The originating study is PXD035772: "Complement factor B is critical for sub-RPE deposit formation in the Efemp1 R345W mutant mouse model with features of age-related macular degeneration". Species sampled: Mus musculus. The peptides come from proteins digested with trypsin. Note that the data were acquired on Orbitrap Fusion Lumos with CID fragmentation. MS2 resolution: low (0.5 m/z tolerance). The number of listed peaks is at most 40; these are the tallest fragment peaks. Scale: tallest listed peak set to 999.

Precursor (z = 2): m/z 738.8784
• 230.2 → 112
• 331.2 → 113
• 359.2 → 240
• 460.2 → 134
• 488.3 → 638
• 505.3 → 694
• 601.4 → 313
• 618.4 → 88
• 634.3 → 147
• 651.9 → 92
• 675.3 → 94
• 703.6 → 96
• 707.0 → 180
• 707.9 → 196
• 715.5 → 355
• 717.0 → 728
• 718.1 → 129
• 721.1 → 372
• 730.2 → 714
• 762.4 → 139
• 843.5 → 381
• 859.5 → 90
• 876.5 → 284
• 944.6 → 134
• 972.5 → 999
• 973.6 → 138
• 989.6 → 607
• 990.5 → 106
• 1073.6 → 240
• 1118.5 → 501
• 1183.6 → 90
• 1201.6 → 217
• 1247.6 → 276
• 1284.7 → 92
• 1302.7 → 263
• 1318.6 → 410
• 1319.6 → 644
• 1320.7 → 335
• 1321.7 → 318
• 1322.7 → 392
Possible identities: {"[TMT6plex]-EELNQETQTR": "99%"}
PTMs: a TMT 6/10/11-plex tag on the N-terminus; Molecular formula: C57[13C]4H102N17[15N]O24; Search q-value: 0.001; Source protein: Envoplakin (Evpl, Q9D952); Position in protein: 1670-1679
Marked peaks:
• 230.2 → 112 unassigned
• 331.2 → 113 a(1)
• 359.2 → 240 b(1)
• 460.2 → 134 a(2)
• 488.3 → 638 b(2)
• 505.3 → 694 y(4)
• 601.4 → 313 b(3)
• 618.4 → 88 unassigned
• 634.3 → 147 y(5)
• 651.9 → 92 unassigned
• 675.3 → 94 unassigned
• 703.6 → 96 unassigned
• 707.0 → 180 unassigned
• 707.9 → 196 unassigned
• 715.5 → 355 b(4)
• 717.0 → 728 unassigned
• 718.1 → 129 unassigned
• 721.1 → 372 unassigned
• 730.2 → 714 parent-H2O++
• 762.4 → 139 y(6)
• 843.5 → 381 b(5)
• 859.5 → 90 y(7)-NH3
• 876.5 → 284 y(7)
• 944.6 → 134 a(6)
• 972.5 → 999 b(6)
• 973.6 → 138 b(6) M+1
• 989.6 → 607 y(8)
• 990.5 → 106 y(8) M+1
• 1073.6 → 240 b(7)
• 1118.5 → 501 y(9)
• 1183.6 → 90 b(8)-H2O
• 1201.6 → 217 b(8)
• 1247.6 → 276 unassigned
• 1284.7 → 92 b(9)-H2O
• 1302.7 → 263 b(9)
• 1318.6 → 410 unassigned
• 1319.6 → 644 unassigned
• 1320.7 → 335 unassigned
• 1321.7 → 318 unassigned
• 1322.7 → 392 unassigned